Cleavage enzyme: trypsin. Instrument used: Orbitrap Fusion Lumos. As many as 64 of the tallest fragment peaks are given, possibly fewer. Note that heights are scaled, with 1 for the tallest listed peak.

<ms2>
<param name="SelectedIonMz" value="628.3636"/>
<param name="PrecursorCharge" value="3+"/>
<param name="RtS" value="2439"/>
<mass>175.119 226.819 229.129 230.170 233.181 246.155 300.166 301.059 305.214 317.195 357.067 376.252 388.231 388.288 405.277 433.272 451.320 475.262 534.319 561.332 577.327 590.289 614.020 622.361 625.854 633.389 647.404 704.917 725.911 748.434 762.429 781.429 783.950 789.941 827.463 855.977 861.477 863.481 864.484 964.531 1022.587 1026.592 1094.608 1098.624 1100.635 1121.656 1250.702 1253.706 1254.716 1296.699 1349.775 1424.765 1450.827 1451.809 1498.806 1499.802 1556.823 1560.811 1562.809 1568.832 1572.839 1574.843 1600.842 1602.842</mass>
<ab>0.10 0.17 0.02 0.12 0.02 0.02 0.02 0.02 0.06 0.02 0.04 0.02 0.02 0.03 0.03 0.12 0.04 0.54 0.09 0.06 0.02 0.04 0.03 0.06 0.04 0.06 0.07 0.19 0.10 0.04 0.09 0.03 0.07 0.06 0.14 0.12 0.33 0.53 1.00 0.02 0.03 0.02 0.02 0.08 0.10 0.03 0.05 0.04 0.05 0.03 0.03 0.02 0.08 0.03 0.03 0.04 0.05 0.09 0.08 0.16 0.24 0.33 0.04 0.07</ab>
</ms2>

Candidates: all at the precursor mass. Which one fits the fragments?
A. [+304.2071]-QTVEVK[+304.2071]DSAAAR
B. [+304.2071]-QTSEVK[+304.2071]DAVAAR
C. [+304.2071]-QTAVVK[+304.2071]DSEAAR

A, namely [+304.2071]-QTVEVK[+304.2071]DSAAAR. Matching the b and y ions to the spectrum gives 22 for A, 9 for B and 9 for C.

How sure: secure, 99%
Identified fragments: 175.12: y1, 229.13: y2-NH3, 246.16: y2, 300.17: y3-NH3, 305.21: whole tag, 317.20: y3, 388.23: y4, 405.28: a1, 433.27: b1, 475.26: y5, 534.32: b2, 561.33: y8^2+, 590.29: y6, 622.36: precursor-H2O^3+, 625.85: y9^2+, 633.39: b3, 647.40: b6^2+, 704.92: b7^2+, 725.91: y11^2+, 748.43: b8^2+, 762.43: b4, 783.95: b9^2+, 1022.59: y7, 1121.66: y8, 1250.70: y9, 1349.78: y10, 1450.83: y11